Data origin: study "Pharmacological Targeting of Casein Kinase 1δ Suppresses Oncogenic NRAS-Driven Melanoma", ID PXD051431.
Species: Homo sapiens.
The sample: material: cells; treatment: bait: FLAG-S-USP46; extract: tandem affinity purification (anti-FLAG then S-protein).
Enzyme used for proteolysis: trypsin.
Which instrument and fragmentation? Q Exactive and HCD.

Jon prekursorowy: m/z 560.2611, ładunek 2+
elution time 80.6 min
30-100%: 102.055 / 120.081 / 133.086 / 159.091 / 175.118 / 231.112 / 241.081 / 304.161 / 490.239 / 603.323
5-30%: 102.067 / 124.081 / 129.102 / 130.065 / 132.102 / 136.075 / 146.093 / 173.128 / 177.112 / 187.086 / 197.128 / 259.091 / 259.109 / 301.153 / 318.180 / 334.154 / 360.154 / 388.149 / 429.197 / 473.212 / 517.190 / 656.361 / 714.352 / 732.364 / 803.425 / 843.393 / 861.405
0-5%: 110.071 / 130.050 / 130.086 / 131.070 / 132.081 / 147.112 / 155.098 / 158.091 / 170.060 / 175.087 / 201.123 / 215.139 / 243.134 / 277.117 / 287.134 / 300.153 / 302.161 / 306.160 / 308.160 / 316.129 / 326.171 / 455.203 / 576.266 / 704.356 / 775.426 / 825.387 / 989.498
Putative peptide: (pyro)-QFEEIWER [near certain]
Modified residues: cyclisation to pyroglutamate on the N-terminus
Monoisotopic mass: 1118.5033 Da
Error: +3.9 ppm
Matched intensity: 69%
Cleavages seen: 6 of 7
Species: Homo sapiens
Order not fixed by the main ion series: Q1-F2
Peak annotations:
490.239: y3
159.091: imm(W)
231.112: a2
175.118: y1
603.323: y4
102.055: imm(E)
241.081: int(EE-H2O)
304.161: y2
120.081: imm(F)
388.149: b3
732.364: y5
259.091: int(EE)
259.109: b2
517.190: b4
473.212: y3-NH3
861.405: y6
714.352: y5-H2O
360.154: a3
843.393: y6-H2O
215.139: int(EI-CO)
316.129: int(WE)
158.091: y1-NH3
243.134: int(EI)
287.134: y2-NH3
277.117: int(FE)